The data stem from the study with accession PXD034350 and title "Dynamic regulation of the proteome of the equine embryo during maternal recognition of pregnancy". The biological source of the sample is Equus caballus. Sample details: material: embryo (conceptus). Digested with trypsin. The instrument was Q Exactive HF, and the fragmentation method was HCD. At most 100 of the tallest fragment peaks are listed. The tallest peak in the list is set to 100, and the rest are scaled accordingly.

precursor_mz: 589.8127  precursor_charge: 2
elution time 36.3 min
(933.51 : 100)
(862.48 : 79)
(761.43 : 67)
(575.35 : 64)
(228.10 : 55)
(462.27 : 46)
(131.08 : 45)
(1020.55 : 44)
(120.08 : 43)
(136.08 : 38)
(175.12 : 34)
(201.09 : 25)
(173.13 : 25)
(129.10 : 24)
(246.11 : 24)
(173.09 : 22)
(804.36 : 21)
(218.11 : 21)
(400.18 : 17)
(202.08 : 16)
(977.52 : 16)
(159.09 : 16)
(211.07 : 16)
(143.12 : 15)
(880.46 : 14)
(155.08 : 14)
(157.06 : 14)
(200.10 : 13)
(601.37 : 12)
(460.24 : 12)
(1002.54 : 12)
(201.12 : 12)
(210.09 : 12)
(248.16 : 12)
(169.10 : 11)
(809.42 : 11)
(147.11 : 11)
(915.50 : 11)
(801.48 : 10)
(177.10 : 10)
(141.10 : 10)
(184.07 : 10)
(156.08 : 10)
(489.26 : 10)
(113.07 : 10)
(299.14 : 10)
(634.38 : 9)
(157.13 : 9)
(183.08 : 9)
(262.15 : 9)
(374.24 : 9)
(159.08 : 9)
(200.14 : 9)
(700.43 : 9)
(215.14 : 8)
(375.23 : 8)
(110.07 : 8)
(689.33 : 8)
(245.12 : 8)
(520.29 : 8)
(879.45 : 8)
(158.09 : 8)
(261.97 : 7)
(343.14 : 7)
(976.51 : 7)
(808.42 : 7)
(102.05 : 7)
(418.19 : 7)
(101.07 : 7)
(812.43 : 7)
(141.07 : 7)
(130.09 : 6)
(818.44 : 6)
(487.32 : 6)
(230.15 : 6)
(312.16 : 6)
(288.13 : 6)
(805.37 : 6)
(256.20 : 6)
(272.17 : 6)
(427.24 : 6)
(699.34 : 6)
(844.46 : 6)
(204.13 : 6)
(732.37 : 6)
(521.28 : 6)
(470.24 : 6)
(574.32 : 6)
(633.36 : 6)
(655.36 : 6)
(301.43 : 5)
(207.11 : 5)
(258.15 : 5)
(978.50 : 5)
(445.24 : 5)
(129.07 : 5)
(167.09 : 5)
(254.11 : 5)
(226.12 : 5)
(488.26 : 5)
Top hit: [Carbamidomethyl]-TSATWLSLSR
ID confidence: fairly confident, 85%
Monoisotopic mass: 1177.6091 Da; Precursor error: +1.5 ppm; Bonds covered: 9 of 9; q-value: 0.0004; Protein: Sodium/potassium-transporting ATPase subunit alpha-1 (ATP1A1, P18907); Organism: Equus caballus
Fragment matches:
a1+	131.08
int. AT-H2O	155.08
y1-NH3+	158.09
b1+	159.08
Imm-W	159.09
int. AT	173.09
int. LS-CO	173.13
y1+	175.12
int. LS	201.12
a2+	218.11
b2-H2O+	228.10
y2-NH3+	245.12
b2+	246.11
y2+	262.15
int. TW	288.13
b3-H2O+	299.14
y3+	375.23
b4-H2O+	400.18
b4+	418.19
y4-NH3+	445.24
y4+	462.27
y5+	575.35
b6-H2O+	699.34
y6+	761.43
y7+	862.48
y8-H2O+	915.50
y8+	933.51
y9-H2O+	1002.54
y9+	1020.55